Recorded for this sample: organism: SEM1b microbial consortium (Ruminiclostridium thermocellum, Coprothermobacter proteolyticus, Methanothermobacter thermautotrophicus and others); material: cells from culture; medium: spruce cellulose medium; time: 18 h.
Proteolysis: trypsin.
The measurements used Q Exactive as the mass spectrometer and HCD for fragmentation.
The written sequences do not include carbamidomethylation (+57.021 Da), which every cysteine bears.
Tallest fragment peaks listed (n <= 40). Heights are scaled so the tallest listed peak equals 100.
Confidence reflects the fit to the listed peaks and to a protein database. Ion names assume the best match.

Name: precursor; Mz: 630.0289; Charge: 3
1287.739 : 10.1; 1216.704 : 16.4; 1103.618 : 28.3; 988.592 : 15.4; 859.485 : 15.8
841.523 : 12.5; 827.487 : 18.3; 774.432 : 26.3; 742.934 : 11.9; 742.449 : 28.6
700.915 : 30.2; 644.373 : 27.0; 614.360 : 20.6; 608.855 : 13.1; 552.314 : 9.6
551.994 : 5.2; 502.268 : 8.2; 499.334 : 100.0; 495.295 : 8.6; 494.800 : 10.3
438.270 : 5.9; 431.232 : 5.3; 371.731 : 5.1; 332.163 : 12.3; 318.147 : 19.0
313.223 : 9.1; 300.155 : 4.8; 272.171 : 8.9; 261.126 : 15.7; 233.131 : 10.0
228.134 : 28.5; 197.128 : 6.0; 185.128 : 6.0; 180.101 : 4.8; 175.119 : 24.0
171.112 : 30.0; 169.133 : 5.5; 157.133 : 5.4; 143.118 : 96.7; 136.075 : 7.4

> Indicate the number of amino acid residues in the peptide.
The peptide has 17 residues.

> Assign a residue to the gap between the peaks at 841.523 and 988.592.
The separation is 147.069, consistent with phenylalanine (F) at residue mass 147.068.

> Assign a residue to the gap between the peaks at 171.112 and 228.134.
Delta = 57.022; match: glycine (G) (residue mass 57.021).

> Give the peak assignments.
175.119: y1 +R
499.334: y4 +PVK
614.360: y5 +D
742.449: y6 +K
371.731: y6 2+
841.523: y7 +V
988.592: y8 +F
494.800: y8 2+
1103.618: y9 +D
552.314: y9 2+
1216.704: y10 +I
608.855: y10 2+
1287.739: y11 +A
644.373: y11 2+
700.915: y12 2+ +L
774.432: y13 2+ +M(ox)
859.485: y15 2+ +GL
171.112: b2 +GI
228.134: b3 +G
827.487: y15-CH4SO 2+
143.118: a2
157.133: int LA-CO
169.133: int PV-CO
185.128: int LA
197.128: int PV
233.131: int LM(ox)-CO
261.126: int LM(ox)
300.155: int AID
318.147: int GLM(ox)
332.163: int M(ox)LA
431.232: int IGLM(ox)

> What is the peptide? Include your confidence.
  GIGLM(ox)LAIDFVKDPVKR: 0.99